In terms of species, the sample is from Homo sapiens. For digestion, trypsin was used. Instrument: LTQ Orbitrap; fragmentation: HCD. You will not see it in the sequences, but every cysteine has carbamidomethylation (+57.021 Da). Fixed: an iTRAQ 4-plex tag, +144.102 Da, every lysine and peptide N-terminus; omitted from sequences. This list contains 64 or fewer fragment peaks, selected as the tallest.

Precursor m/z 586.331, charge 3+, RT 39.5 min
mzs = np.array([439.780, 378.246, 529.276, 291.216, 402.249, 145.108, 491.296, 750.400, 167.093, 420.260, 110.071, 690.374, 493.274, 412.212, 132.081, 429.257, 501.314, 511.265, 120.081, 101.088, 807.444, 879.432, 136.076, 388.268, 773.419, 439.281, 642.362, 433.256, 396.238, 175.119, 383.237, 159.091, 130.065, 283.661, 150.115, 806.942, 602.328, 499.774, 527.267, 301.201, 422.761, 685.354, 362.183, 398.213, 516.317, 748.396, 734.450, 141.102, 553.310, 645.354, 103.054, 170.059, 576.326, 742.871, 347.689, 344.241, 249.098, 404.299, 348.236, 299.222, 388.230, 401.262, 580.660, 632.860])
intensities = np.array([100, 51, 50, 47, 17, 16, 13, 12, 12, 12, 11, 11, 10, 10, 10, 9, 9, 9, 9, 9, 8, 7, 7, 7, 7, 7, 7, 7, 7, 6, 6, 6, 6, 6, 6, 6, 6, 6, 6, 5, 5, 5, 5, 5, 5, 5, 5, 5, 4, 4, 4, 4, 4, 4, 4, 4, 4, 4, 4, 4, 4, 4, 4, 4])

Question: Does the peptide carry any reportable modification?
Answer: The answer is no.

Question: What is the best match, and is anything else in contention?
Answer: IGNFSTDIKDSK
Confidence in the match: high, 99%
Alternative assignments: none close

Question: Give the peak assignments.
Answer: 439.780 [y5(2+)]; 378.246 [y2]; 291.216 [y1]; 145.108 [tag ion]; 750.400 [y11(2+)]; 690.374 [b10(2+)]; 493.274 [y3]; 429.257 [b3]; 501.314 [int. DIK]; 120.081 [immonium F]; 879.432 [b7]; 383.237 [y4(2+)]; 645.354 [b5-H2O]; 576.326 [b4]; 388.230 [int. KD]; 401.262 [a3]; 580.660 [precursor-NH3(3+)]; 632.860 [b9(2+)]

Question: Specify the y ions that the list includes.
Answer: y1, y2, y3, y4, y5 and y11.

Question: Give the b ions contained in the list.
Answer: b3, b4, b7, b9 and b10.

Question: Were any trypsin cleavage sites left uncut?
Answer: 1 in total, after K9.

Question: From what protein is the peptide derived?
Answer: Plastin-2 (LCP1, P13796), residues 286 to 297.